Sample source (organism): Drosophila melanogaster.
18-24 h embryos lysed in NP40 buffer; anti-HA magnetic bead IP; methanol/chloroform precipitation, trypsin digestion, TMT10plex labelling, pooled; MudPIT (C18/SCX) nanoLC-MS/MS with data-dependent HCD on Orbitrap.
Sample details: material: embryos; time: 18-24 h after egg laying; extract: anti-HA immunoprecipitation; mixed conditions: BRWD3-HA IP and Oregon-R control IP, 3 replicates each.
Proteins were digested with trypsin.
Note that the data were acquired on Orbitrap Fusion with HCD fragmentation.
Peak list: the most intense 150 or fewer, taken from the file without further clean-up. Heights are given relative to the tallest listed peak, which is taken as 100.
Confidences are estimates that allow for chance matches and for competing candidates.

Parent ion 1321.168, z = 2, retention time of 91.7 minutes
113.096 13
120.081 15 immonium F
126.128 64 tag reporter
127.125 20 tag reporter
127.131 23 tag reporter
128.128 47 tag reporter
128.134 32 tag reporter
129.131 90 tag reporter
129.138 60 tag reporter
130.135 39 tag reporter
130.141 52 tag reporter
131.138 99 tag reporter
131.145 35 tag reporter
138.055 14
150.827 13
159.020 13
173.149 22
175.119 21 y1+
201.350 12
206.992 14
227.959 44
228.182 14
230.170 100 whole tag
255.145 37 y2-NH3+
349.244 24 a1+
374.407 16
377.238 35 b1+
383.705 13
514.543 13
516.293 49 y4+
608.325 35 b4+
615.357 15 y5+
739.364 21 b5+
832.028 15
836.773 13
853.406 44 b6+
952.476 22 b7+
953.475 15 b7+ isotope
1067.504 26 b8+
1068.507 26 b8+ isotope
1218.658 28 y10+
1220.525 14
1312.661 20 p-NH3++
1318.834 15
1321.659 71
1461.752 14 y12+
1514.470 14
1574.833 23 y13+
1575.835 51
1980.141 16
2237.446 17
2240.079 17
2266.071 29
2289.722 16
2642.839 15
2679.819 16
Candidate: (+229.16)-FSGSMNVDLNEFQTNLVPFPR - 0.99
Molecular formula: C116[13C]4H182N29[15N]O35S
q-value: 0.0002
Taxon: Drosophila melanogaster
Precursor neutral mass: 2640.321 Da